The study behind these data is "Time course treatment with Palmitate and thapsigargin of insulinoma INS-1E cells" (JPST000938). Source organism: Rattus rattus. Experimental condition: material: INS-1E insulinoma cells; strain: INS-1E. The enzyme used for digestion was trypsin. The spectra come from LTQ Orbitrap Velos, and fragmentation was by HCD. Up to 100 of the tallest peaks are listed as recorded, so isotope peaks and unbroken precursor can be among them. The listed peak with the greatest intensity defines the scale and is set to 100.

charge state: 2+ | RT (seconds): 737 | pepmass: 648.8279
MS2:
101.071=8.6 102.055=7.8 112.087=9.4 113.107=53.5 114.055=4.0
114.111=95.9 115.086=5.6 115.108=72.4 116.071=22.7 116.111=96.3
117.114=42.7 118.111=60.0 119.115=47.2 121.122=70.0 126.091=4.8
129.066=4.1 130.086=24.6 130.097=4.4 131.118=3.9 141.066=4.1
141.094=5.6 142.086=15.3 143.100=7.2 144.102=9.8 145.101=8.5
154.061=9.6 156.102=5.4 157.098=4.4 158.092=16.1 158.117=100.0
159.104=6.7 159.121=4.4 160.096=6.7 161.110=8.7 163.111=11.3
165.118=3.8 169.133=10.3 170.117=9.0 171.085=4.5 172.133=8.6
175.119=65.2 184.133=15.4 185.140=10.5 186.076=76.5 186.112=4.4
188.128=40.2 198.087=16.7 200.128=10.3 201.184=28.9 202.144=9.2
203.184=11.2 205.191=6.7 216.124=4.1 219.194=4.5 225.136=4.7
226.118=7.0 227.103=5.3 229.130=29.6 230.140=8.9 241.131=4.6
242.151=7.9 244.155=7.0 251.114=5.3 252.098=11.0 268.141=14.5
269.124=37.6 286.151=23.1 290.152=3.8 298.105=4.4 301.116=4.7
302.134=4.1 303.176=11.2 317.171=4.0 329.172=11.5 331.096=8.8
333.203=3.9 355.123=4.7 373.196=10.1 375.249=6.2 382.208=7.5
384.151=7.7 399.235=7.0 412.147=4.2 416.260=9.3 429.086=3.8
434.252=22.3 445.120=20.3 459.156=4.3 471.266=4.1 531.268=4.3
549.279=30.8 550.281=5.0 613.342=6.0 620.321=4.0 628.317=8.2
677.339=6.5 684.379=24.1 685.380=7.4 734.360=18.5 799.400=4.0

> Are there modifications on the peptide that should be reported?
Yes, the peptide bears an iTRAQ 8-plex tag on the N-terminus and oxidation on M6.

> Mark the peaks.
101.071 -> Imm-Q, 102.055 -> Imm-E, 112.087 -> Imm-R-NH3, 113.107 -> tag reporter, 114.111 -> tag reporter, 115.108 -> tag reporter, 116.111 -> tag reporter, 117.114 -> tag reporter, 118.111 -> tag reporter, 119.115 -> tag reporter, 121.122 -> tag reporter, 158.092 -> y1-NH3, 175.119 -> y1, 286.151 -> y2-NH3, 303.176 -> y2, 399.235 -> y3-NH3, 416.260 -> y3, 434.252 -> b1, 531.268 -> b2-H2O, 549.279 -> b2, 550.281 -> b2 isotope, 613.342 -> y6-CH4SO, 620.321 -> b3, 677.339 -> b4, 684.379 -> y7-CH4SO, 685.380 -> y7-CH4SO isotope, 734.360 -> b5, 799.400 -> y8-CH4SO

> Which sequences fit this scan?
1. (itraq8)-EDAGGM(ox)IQR	0.99

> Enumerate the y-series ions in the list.
y1, y2 and y3.

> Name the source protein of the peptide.
Stalled ribosome sensor GCN1 (Gcn1, F1LRI5, Rattus norvegicus), residues 1372 to 1380; it is shared, with other genes numbering 1.

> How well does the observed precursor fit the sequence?
We calculate m/z 648.8296, so the error is -2.6 ppm.